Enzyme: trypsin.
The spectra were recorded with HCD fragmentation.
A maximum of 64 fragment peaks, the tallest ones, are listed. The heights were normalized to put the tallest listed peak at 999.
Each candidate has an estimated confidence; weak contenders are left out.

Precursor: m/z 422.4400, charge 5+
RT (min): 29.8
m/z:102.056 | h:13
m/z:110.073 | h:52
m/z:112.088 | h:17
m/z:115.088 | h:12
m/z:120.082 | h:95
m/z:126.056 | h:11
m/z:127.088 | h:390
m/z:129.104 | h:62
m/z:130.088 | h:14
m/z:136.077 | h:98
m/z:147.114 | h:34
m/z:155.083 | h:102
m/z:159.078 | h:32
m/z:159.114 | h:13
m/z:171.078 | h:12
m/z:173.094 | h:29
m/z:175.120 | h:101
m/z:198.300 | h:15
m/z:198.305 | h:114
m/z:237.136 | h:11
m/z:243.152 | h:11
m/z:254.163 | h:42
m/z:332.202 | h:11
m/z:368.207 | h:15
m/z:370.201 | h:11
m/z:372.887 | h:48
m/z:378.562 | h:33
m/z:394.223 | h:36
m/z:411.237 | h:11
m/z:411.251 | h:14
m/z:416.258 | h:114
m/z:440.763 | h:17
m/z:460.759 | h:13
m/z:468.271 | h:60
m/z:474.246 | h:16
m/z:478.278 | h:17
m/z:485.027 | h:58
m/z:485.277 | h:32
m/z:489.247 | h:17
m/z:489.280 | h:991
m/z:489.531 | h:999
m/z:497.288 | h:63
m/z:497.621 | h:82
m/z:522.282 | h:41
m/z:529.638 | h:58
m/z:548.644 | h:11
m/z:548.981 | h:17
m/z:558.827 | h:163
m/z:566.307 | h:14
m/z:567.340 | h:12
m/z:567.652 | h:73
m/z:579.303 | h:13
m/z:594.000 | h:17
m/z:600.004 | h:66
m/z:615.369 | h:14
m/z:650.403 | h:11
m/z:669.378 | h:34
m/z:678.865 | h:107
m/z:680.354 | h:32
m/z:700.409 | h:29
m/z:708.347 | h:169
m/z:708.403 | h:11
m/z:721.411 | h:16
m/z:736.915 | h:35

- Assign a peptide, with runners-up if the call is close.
  GPPRGGPGGELPRGPAGLGPRR
Estimated probability: 0.98
Lower-ranked matches: none found

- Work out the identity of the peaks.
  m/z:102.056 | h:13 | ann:imm(E)
m/z:110.073 | h:52 | ann:none
m/z:112.088 | h:17 | ann:imm(R-NH3)
m/z:115.088 | h:12 | ann:none
m/z:120.082 | h:95 | ann:none
m/z:126.056 | h:11 | ann:none
m/z:127.088 | h:390 | ann:a(2)
m/z:129.104 | h:62 | ann:none
m/z:130.088 | h:14 | ann:none
m/z:136.077 | h:98 | ann:none
m/z:147.114 | h:34 | ann:none
m/z:155.083 | h:102 | ann:b(2)
m/z:159.078 | h:32 | ann:none
m/z:159.114 | h:13 | ann:none
m/z:171.078 | h:12 | ann:none
m/z:173.094 | h:29 | ann:none
m/z:175.120 | h:101 | ann:y(1)
m/z:198.300 | h:15 | ann:none
m/z:198.305 | h:114 | ann:none
m/z:237.136 | h:11 | ann:none
m/z:243.152 | h:11 | ann:y(4)++
m/z:254.163 | h:42 | ann:none
m/z:332.202 | h:11 | ann:none
m/z:368.207 | h:15 | ann:int. PRGG
m/z:370.201 | h:11 | ann:none
m/z:372.887 | h:48 | ann:none
m/z:378.562 | h:33 | ann:y(11)+++
m/z:394.223 | h:36 | ann:none
m/z:411.237 | h:11 | ann:none
m/z:411.251 | h:14 | ann:y(3)-NH3
m/z:416.258 | h:114 | ann:y(12)+++
m/z:440.763 | h:17 | ann:y(9)++
m/z:460.759 | h:13 | ann:none
m/z:468.271 | h:60 | ann:y(4)-NH3
m/z:474.246 | h:16 | ann:none
m/z:478.278 | h:17 | ann:y(14)+++
m/z:485.027 | h:58 | ann:none
m/z:485.277 | h:32 | ann:none
m/z:489.247 | h:17 | ann:none
m/z:489.280 | h:991 | ann:none
m/z:489.531 | h:999 | ann:none
m/z:497.288 | h:63 | ann:y(15)+++
m/z:497.621 | h:82 | ann:y(15)+++ isotope
m/z:522.282 | h:41 | ann:b(6)
m/z:529.638 | h:58 | ann:y(16)+++
m/z:548.644 | h:11 | ann:y(17)+++
m/z:548.981 | h:17 | ann:y(17)+++ isotope
m/z:558.827 | h:163 | ann:y(11)-NH3++
m/z:566.307 | h:14 | ann:none
m/z:567.340 | h:12 | ann:y(11)++
m/z:567.652 | h:73 | ann:y(18)+++
m/z:579.303 | h:13 | ann:none
m/z:594.000 | h:17 | ann:none
m/z:600.004 | h:66 | ann:none
m/z:615.369 | h:14 | ann:y(12)-NH3++
m/z:650.403 | h:11 | ann:none
m/z:669.378 | h:34 | ann:none
m/z:678.865 | h:107 | ann:none
m/z:680.354 | h:32 | ann:none
m/z:700.409 | h:29 | ann:none
m/z:708.347 | h:169 | ann:none
m/z:708.403 | h:11 | ann:y(14)-NH3++
m/z:721.411 | h:16 | ann:none
m/z:736.915 | h:35 | ann:y(15)-NH3++